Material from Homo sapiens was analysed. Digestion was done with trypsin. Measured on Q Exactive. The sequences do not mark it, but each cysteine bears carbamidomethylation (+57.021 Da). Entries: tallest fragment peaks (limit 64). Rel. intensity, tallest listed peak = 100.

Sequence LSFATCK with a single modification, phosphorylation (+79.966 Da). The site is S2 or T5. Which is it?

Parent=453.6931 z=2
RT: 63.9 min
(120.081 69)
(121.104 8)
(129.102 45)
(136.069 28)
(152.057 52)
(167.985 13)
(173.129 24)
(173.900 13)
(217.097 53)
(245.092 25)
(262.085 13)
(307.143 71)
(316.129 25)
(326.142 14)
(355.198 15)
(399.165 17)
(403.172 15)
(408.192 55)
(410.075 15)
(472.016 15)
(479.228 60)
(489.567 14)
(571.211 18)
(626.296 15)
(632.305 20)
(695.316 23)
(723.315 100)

Result: site S2, LS[+79.9663]FATCK. Agreement with y3 at 408.192, y4 at 479.228 and y5 at 626.296 is found for S2 but not for T5.

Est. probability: 99%
Peak identities: {"120.081": "F immonium", "129.102": "y1-H2O", "307.143": "y2", "408.192": "y3", "479.228": "y4", "626.296": "y5", "695.316": "y6-H3PO4"}